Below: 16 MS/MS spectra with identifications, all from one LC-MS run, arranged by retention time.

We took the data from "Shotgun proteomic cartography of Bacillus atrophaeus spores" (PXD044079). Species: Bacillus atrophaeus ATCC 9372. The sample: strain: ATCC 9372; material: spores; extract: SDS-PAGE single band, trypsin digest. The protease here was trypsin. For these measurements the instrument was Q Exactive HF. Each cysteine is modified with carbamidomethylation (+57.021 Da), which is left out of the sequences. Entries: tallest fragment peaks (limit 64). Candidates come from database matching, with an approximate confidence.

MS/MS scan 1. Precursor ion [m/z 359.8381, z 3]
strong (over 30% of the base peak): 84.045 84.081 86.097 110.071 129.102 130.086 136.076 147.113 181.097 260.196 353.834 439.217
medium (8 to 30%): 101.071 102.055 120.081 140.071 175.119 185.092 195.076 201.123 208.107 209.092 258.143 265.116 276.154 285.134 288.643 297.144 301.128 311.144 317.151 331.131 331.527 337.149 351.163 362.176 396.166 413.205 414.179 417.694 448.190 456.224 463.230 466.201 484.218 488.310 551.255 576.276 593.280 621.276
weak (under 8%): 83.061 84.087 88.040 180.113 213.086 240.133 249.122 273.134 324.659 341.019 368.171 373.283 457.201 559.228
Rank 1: QPEFHYEK [0.99]
Intensity explained: 68%
Order not shown by the fragments: P2-E3
Assigned peaks:
* 147.113 = y1
* 276.154 = y2
* 439.217 = y3
* 576.276 = y4
* 288.643 = y4^2+
* 362.176 = y5^2+
* 317.151 = y7^3+
* 466.201 = b7^2+
* 129.102 = y1-H2O
* 130.086 = y1-NH3
* 258.143 = y2-H2O
* 417.694 = y6-H2O^2+
* 208.107 = b2-H2O
* 209.092 = b2-NH3
* 337.149 = b3-H2O
* 484.218 = b4-H2O
* 621.276 = b5-H2O
* 311.144 = b5-H2O^2+
* 101.071 = a1
* 353.834 = parent-H2O^3+
* 273.134 = internal-HY-CO
* 285.134 = internal-FH
* 301.128 = internal-HY
* 396.166 = internal-EFH-H2O
* 414.179 = internal-EFH
* 84.045 = immonium E-H2O
* 84.081 = immonium K-NH3
* 102.055 = immonium E
* 110.071 = immonium H
* 120.081 = immonium F
* 136.076 = immonium Y

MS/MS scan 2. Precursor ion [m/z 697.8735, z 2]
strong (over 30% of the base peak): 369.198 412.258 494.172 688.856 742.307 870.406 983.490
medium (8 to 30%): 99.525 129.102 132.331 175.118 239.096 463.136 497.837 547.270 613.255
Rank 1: LGIQLKEEDHGR [0.90]
Intensity explained: 64%
Order not shown by the fragments: L1-Q4, E7-D9, H10-G11
Assigned peaks:
* 175.118 = y1
* 369.198 = y3
* 742.307 = y6
* 870.406 = y7
* 983.490 = y8
* 412.258 = b4
* 547.270 = y9-H2O^2+
* 688.856 = parent-H2O^2+

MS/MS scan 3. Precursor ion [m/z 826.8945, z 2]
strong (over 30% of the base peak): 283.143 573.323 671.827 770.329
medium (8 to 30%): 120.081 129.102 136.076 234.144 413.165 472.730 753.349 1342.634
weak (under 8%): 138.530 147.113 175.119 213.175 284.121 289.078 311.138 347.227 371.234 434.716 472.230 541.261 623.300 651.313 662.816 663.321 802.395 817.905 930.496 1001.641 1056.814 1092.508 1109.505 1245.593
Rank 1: FYPGEEKNDPELSK [0.99]
Intensity explained: 73%
Order not shown by the fragments: F1-Y2, G4-E6, N8-D9, P10-E11
Assigned peaks:
* 147.113 = y1
* 234.144 = y2
* 347.227 = y3
* 573.323 = y5
* 802.395 = y7
* 930.496 = y8
* 1245.593 = y11
* 623.300 = y11^2+
* 1342.634 = y12
* 671.827 = y12^2+
* 311.138 = b2
* 129.102 = y1-H2O
* 662.816 = y12-H2O^2+
* 283.143 = a2
* 413.165 = internal-PGEE
* 541.261 = internal-PGEEK
* 120.081 = immonium F
* 136.076 = immonium Y
* 663.321 = y12-H2O^2+ M+1

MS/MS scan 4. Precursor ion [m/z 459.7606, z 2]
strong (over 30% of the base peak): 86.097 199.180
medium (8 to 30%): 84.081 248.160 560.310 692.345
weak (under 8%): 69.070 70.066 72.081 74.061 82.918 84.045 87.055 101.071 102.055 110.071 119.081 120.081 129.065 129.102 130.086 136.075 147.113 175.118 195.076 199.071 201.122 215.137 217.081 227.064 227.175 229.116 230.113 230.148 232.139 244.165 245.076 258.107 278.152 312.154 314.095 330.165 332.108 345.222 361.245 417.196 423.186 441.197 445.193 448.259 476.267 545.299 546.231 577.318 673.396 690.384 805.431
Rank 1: IIDTDITK [0.99]
Intensity explained: 74%
Order not shown by the fragments: none
Assigned peaks:
* 147.113 = y1
* 248.160 = y2
* 361.245 = y3
* 476.267 = y4
* 577.318 = y5
* 692.345 = y6
* 805.431 = y7
* 227.175 = b2
* 129.102 = y1-H2O
* 130.086 = y1-NH3
* 230.148 = y2-H2O
* 199.180 = a2
* 199.071 = internal-DT-H2O
* 201.122 = internal-ID-CO
* 215.137 = internal-IT
* 217.081 = internal-DT
* 229.116 = internal-ID
* 312.154 = internal-IDT-H2O
* 314.095 = internal-DTD-H2O
* 330.165 = internal-IDT
* 332.108 = internal-DTD
* 445.193 = internal-IDTD
* 74.061 = immonium T
* 84.081 = immonium K-NH3
* 86.097 = immonium L/I

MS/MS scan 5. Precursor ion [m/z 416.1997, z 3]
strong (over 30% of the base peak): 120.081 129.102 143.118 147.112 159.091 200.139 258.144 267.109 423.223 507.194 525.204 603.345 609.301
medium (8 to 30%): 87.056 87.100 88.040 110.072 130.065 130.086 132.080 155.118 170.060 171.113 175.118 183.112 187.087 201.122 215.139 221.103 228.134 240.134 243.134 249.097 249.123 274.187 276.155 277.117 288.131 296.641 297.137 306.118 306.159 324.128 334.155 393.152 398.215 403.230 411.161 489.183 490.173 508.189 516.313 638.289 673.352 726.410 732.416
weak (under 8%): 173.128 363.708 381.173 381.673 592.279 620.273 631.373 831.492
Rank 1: EHGSNIWFEK [0.99]
Intensity explained: 62%
Order not shown by the fragments: E1-H2
Assigned peaks:
* 147.112 = y1
* 276.155 = y2
* 423.223 = y3
* 609.301 = y4
* 267.109 = b2
* 324.128 = b3
* 411.161 = b4
* 525.204 = b5
* 638.289 = b6
* 129.102 = y1-H2O
* 130.086 = y1-NH3
* 258.144 = y2-H2O
* 592.279 = y4-NH3
* 296.641 = y4-NH3^2+
* 249.097 = b2-H2O
* 306.118 = b3-H2O
* 393.152 = b4-H2O
* 507.194 = b5-H2O
* 620.273 = b6-H2O
* 200.139 = internal-NI-CO
* 228.134 = internal-NI
* 249.123 = internal-FE-CO
* 277.117 = internal-FE
* 306.159 = internal-WF-CO
* 334.155 = internal-WF
* 87.056 = immonium N
* 110.072 = immonium H
* 120.081 = immonium F
* 159.091 = immonium W

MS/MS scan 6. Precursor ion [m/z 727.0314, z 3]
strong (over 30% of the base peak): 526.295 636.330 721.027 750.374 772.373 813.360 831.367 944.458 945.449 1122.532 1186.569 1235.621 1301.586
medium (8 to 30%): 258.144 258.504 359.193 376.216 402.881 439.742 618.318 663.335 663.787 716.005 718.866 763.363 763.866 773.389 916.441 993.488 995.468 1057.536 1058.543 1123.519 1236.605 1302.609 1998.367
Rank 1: WREGAGSSLLEDKNPYTQK [0.90]
Intensity explained: 68%
Order not shown by the fragments: W1-S8, P15-Y16, T17-K19
Assigned peaks:
* 376.216 = y3
* 636.330 = y5
* 750.374 = y6
* 439.742 = y7^2+
* 993.488 = y8
* 1122.532 = y9
* 1235.621 = y10
* 618.318 = y10^2+
* 831.367 = b8
* 944.458 = b9
* 1057.536 = b10
* 1186.569 = b11
* 1301.586 = b12
* 772.373 = b14^2+
* 258.144 = y2-NH3
* 359.193 = y3-NH3
* 813.360 = b8-H2O
* 763.363 = b14-H2O^2+
* 763.866 = b14-NH3^2+
* 721.027 = parent-H2O^3+
* 1058.543 = b10 M+1

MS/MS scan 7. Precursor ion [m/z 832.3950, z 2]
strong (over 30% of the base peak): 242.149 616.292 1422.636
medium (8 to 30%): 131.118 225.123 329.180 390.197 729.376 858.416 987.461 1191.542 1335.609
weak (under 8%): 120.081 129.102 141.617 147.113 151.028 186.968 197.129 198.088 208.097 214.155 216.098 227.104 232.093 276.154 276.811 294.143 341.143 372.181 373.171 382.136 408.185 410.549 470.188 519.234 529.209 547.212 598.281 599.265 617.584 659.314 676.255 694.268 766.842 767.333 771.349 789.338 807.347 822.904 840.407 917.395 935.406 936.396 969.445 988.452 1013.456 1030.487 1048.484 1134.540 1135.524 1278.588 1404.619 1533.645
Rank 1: LQSGSGFEELPENEK [0.99]
Intensity explained: 82%
Order not shown by the fragments: L1-Q2
Assigned peaks:
* 147.113 = y1
* 276.154 = y2
* 390.197 = y3
* 519.234 = y4
* 616.292 = y5
* 729.376 = y6
* 858.416 = y7
* 987.461 = y8
* 1134.540 = y9
* 1191.542 = y10
* 1278.588 = y11
* 1335.609 = y12
* 1422.636 = y13
* 242.149 = b2
* 329.180 = b3
* 935.406 = b9
* 1048.484 = b10
* 129.102 = y1-H2O
* 372.181 = y3-H2O
* 373.171 = y3-NH3
* 598.281 = y5-H2O
* 599.265 = y5-NH3
* 840.407 = y7-H2O
* 969.445 = y8-H2O
* 1404.619 = y13-H2O
* 1533.645 = y14-NH3
* 766.842 = y14-H2O^2+
* 767.333 = y14-NH3^2+
* 225.123 = b2-NH3
* 659.314 = b7-H2O
* 789.338 = b8-NH3
* 917.395 = b9-H2O
* 1030.487 = b10-H2O
* 214.155 = a2
* 198.088 = internal-QS-H2O
* 216.098 = internal-QS
* 227.104 = internal-PE
* 232.093 = internal-SGS
* 341.143 = internal-PEN
* 470.188 = internal-PENE
* 120.081 = immonium F

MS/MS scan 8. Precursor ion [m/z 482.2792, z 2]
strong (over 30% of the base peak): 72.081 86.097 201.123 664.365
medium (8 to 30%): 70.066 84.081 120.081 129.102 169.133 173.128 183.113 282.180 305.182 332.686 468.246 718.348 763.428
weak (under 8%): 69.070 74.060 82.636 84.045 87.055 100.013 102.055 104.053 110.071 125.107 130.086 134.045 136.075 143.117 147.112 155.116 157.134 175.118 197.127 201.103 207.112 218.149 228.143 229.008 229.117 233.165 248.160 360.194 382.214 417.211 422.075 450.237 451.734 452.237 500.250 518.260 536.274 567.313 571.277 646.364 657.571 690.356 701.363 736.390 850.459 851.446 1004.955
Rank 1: LSVPVYGTK [0.99]
Intensity explained: 81%
Order not shown by the fragments: none
Assigned peaks:
* 147.112 = y1
* 248.160 = y2
* 305.182 = y3
* 468.246 = y4
* 567.313 = y5
* 664.365 = y6
* 332.686 = y6^2+
* 763.428 = y7
* 850.459 = y8
* 201.123 = b2
* 129.102 = y1-H2O
* 130.086 = y1-NH3
* 450.237 = y4-H2O
* 183.113 = b2-H2O
* 282.180 = b3-H2O
* 173.128 = a2
* 169.133 = internal-VP-CO
* 197.127 = internal-VP
* 360.194 = internal-PVY
* 417.211 = internal-PVYG
* 518.260 = internal-PVYGT
* 70.066 = immonium P
* 72.081 = immonium V
* 74.060 = immonium T
* 84.081 = immonium K-NH3
* 86.097 = immonium L/I
* 136.075 = immonium Y

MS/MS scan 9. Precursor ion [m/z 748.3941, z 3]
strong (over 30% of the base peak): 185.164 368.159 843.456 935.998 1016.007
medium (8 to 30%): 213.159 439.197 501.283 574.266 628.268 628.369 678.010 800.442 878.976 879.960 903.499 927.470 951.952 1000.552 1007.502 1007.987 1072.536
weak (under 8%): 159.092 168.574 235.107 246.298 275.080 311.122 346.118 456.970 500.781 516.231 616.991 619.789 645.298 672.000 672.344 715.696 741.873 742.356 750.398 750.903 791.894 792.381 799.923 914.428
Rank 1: VICNASVEDRVPPFLRGEGK [0.99]
Intensity explained: 64%
Order not shown by the fragments: E8-D9, R10-V11, P13-R16, G17-K20
Assigned peaks:
* 903.499 = y8
* 1000.552 = y9
* 500.781 = y9^2+
* 628.369 = y11^2+
* 750.398 = y13^2+
* 799.923 = y14^2+
* 843.456 = y15^2+
* 878.976 = y16^2+
* 935.998 = y17^2+
* 1016.007 = y18^2+
* 1072.536 = y19^2+
* 213.159 = b2
* 645.298 = b6
* 927.470 = b16^2+
* 1007.502 = y18-NH3^2+
* 628.268 = b6-NH3
* 185.164 = a2
* 275.080 = internal-CN
* 346.118 = internal-CNA
* 750.903 = y13^2+ M+1

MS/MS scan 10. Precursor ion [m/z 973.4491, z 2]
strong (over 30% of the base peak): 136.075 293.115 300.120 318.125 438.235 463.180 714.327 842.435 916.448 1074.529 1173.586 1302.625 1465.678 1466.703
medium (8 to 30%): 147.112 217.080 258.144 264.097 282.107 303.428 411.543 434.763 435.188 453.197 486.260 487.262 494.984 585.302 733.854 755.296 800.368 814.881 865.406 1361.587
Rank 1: ESTYYEVTMKEFYQK [0.99]
Intensity explained: 71%
Order not shown by the fragments: E1-S2, T8-M9, Y13-Q14
Assigned peaks:
* 147.112 = y1
* 438.235 = y3
* 585.302 = y4
* 714.327 = y5
* 842.435 = y6
* 1074.529 = y8
* 1173.586 = y9
* 1302.625 = y10
* 1465.678 = y11
* 814.881 = y12^2+
* 865.406 = y13^2+
* 217.080 = b2
* 318.125 = b3
* 1361.587 = b11
* 258.144 = y2-NH3
* 300.120 = b3-H2O
* 463.180 = b4-H2O
* 755.296 = b6-H2O
* 136.075 = immonium Y

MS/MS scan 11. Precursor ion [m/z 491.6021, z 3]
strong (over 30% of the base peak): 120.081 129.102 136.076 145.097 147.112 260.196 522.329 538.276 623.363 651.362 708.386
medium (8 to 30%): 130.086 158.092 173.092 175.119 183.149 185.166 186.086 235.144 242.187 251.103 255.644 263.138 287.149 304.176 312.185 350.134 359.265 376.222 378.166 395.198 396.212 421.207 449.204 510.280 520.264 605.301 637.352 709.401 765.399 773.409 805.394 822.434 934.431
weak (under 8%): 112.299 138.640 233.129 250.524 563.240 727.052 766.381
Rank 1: FRFSINADYVIK [0.99]
Intensity explained: 76%
Order not shown by the fragments: F1-R2, F3-S4
Assigned peaks:
* 147.112 = y1
* 260.196 = y2
* 359.265 = y3
* 522.329 = y4
* 637.352 = y5
* 708.386 = y6
* 822.434 = y7
* 304.176 = b2
* 538.276 = b4
* 651.362 = b5
* 765.399 = b6
* 129.102 = y1-H2O
* 130.086 = y1-NH3
* 242.187 = y2-H2O
* 287.149 = b2-NH3
* 520.264 = b4-H2O
* 934.431 = b8-NH3
* 510.280 = a4
* 623.363 = a5
* 158.092 = internal-NA-CO
* 186.086 = internal-NA
* 235.144 = internal-YV-CO
* 263.138 = internal-YV
* 350.134 = internal-ADY
* 376.222 = internal-YVI
* 378.166 = internal-DYV
* 449.204 = internal-ADYV
* 120.081 = immonium F
* 136.076 = immonium Y

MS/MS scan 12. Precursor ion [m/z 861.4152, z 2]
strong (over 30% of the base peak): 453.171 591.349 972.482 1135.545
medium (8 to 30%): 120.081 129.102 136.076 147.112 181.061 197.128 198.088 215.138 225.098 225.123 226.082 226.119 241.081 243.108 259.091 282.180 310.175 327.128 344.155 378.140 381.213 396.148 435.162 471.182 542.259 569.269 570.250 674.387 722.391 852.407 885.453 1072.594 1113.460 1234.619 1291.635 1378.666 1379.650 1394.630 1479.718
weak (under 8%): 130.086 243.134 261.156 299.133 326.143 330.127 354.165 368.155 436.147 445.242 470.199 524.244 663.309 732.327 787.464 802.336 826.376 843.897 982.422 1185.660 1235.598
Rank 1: QNTSGVYSYMPLAYK [0.99]
Intensity explained: 67%
Order not shown by the fragments: Q1-N2, P11-L12
Assigned peaks:
* 147.112 = y1
* 310.175 = y2
* 381.213 = y3
* 591.349 = y5
* 722.391 = y6
* 885.453 = y7
* 972.482 = y8
* 1135.545 = y9
* 1234.619 = y10
* 1291.635 = y11
* 1378.666 = y12
* 1479.718 = y13
* 243.108 = b2
* 344.155 = b3
* 129.102 = y1-H2O
* 130.086 = y1-NH3
* 225.098 = b2-H2O
* 226.082 = b2-NH3
* 326.143 = b3-H2O
* 327.128 = b3-NH3
* 470.199 = b5-H2O
* 471.182 = b5-NH3
* 569.269 = b6-H2O
* 570.250 = b6-NH3
* 732.327 = b7-H2O
* 982.422 = b9-H2O
* 1113.460 = b10-H2O
* 1394.630 = b13-H2O
* 852.407 = parent-H2O^2+
* 282.180 = internal-PLA
* 445.242 = internal-PLAY
* 136.076 = immonium Y

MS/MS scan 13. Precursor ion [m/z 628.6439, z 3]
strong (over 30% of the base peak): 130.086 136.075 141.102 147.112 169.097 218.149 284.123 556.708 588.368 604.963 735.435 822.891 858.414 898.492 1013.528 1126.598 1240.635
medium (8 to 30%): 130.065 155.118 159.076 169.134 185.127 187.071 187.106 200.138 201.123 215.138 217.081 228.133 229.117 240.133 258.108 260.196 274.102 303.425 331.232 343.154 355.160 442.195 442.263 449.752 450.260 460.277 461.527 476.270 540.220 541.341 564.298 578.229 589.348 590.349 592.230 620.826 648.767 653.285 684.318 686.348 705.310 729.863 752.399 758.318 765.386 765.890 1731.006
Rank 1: APADASMNLDYFKELAK [0.99]
Intensity explained: 74%
Order not shown by the fragments: none
Assigned peaks:
* 147.112 = y1
* 218.149 = y2
* 331.232 = y3
* 460.277 = y4
* 588.368 = y5
* 735.435 = y6
* 898.492 = y7
* 449.752 = y7^2+
* 1013.528 = y8
* 1126.598 = y9
* 1240.635 = y10
* 620.826 = y10^2+
* 686.348 = y11^2+
* 729.863 = y12^2+
* 765.386 = y13^2+
* 822.891 = y14^2+
* 858.414 = y15^2+
* 604.963 = y16^3+
* 169.097 = b2
* 240.133 = b3
* 355.160 = b4
* 758.318 = b8
* 130.086 = y1-NH3
* 200.138 = y2-H2O
* 201.123 = y2-NH3
* 442.263 = y4-H2O
* 141.102 = a2
* 159.076 = internal-AS
* 185.127 = internal-LA
* 187.071 = internal-AD
* 228.133 = internal-NL
* 229.117 = internal-LD
* 258.108 = internal-ADA
* 274.102 = internal-DAS
* 284.123 = internal-PAD
* 136.075 = immonium Y
* 765.890 = y13^2+ M+1

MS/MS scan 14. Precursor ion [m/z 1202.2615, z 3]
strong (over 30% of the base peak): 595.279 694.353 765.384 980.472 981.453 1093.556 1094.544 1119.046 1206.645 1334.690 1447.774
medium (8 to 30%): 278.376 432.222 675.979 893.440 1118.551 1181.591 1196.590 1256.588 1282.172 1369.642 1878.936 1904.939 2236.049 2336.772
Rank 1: TPEKKPDAVAANM[Oxidation]PGGFSNNDIQLLSQAVYGEAR [0.90]
Intensity explained: 73%
Order not shown by the fragments: T1-A8, V9-M13, P14-D21, G31-R34
Assigned peaks:
* 432.222 = y4
* 595.279 = y5
* 694.353 = y6
* 765.384 = y7
* 893.440 = y8
* 980.472 = y9
* 1093.556 = y10
* 1206.645 = y11
* 1334.690 = y12
* 1447.774 = y13
* 2236.049 = y21
* 1118.551 = y21^2+
* 1369.642 = y26^2+
* 1256.588 = b24^2+
* 1196.590 = parent-NH3^3+
* 1119.046 = y21^2+ M+1

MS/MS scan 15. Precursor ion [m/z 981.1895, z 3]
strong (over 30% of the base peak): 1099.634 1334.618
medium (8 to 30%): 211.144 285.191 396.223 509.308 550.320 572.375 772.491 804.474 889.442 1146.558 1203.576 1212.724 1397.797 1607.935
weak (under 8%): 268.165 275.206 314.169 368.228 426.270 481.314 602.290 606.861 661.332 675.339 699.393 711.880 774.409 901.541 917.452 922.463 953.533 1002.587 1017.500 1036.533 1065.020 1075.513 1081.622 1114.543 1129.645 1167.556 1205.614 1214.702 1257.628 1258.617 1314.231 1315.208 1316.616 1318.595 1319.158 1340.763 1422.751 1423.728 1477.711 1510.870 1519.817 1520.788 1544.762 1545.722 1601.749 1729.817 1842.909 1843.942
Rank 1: KFQAGELDWAGMPLGQLPTESLPSLKK [0.99]
Intensity explained: 79%
Order not shown by the fragments: K1-G5, S21-L22, P23-L25
Assigned peaks:
* 275.206 = y2
* 572.375 = y5
* 772.491 = y7
* 901.541 = y8
* 1002.587 = y9
* 1099.634 = y10
* 550.320 = y10^2+
* 1212.724 = y11
* 606.861 = y11^2+
* 1340.763 = y12
* 1397.797 = y13
* 699.393 = y13^2+
* 1510.870 = y14
* 1607.935 = y15
* 804.474 = y15^2+
* 1205.614 = y22^2+
* 661.332 = b6
* 774.409 = b7
* 889.442 = b8
* 1075.513 = b9
* 1146.558 = b10
* 1203.576 = b11
* 602.290 = b11^2+
* 1334.618 = b12
* 1544.762 = b14
* 1601.749 = b15
* 1729.817 = b16
* 1842.909 = b17
* 1081.622 = y10-H2O
* 1316.616 = b12-H2O
* 211.144 = internal-PL
* 268.165 = internal-PLG
* 396.223 = internal-PLGQ
* 426.270 = internal-PSLK
* 509.308 = internal-PLGQL

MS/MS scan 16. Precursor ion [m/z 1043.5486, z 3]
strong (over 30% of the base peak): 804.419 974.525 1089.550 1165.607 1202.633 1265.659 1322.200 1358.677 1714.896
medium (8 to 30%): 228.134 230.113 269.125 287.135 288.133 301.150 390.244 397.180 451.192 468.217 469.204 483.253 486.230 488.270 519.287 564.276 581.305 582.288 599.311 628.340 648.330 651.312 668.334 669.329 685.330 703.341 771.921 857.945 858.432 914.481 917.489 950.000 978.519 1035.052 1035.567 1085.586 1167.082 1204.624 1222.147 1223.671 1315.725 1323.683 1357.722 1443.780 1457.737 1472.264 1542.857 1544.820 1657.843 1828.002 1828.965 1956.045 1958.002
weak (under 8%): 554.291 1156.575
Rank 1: GQTQALSICTLGALGDVQILDGLGVEESKR [0.99]
Intensity explained: 76%
Order not shown by the fragments: G1-Q2, G15-D16, G24-V25, S28-R30
Assigned peaks:
* 390.244 = y3
* 519.287 = y4
* 648.330 = y5
* 804.419 = y7
* 917.489 = y8
* 974.525 = y9
* 1089.550 = y10
* 1202.633 = y11
* 1315.725 = y12
* 1443.780 = y13
* 1542.857 = y14
* 771.921 = y14^2+
* 1714.896 = y16
* 857.945 = y16^2+
* 1828.002 = y17
* 914.481 = y17^2+
* 950.000 = y18^2+
* 1956.045 = y19
* 978.519 = y19^2+
* 1035.052 = y20^2+
* 1085.586 = y21^2+
* 1165.607 = y22^2+
* 1222.147 = y23^2+
* 1265.659 = y24^2+
* 1322.200 = y25^2+
* 1357.722 = y26^2+
* 1472.264 = y28^2+
* 287.135 = b3
* 486.230 = b5
* 599.311 = b6
* 269.125 = b3-H2O
* 397.180 = b4-H2O
* 468.217 = b5-H2O
* 469.204 = b5-NH3
* 581.305 = b6-H2O
* 582.288 = b6-NH3
* 668.334 = b7-H2O
* 669.329 = b7-NH3
* 1156.575 = b11-NH3
* 228.134 = internal-VQ
* 230.113 = internal-QT
* 301.150 = internal-TQA